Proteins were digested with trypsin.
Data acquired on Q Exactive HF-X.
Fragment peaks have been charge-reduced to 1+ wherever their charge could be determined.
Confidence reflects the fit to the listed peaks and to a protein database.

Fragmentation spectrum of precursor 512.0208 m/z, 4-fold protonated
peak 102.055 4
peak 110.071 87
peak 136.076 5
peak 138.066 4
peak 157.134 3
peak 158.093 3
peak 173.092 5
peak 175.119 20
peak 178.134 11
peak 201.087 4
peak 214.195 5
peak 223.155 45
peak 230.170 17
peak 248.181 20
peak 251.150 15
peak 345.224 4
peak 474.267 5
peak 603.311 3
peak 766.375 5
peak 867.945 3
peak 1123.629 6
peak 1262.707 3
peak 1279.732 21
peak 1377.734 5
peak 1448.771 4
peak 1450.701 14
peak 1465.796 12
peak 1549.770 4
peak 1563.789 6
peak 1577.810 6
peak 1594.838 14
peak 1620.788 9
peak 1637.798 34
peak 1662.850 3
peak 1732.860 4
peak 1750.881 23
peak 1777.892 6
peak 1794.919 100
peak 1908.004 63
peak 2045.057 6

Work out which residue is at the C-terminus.
R, arginine.

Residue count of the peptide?
Number of residues: 15.

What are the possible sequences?
- HIAEEADRK(+229.16)YEEVAR - high

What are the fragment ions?
mz,ion
175.119,y1+
345.224,y3+
474.267,y4+
603.311,y5+
766.375,y6+
1123.629,y7+
1279.732,y8+
1465.796,y10+
1594.838,y11+
1794.919,y13+
1908.004,y14+
251.150,b2+
158.093,y1-NH3+
1262.707,y8-NH3+
1377.734,y9-NH3+
1448.771,y10-NH3+
1577.810,y11-NH3+
1777.892,y13-NH3+
223.155,a2+
2045.057,precursor+
173.092,internal AE-CO
201.087,internal AE
102.055,E immonium
110.071,H immonium
136.076,Y immonium
230.170,whole tag

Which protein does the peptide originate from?
Tropomyosin alpha-3 chain (TPM3, P06753), residues 154 to 168 (other genes whose proteins hold it: 1).

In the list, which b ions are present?
b2.

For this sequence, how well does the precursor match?
Error in ppm: 0.0 (calculated m/z 512.0208).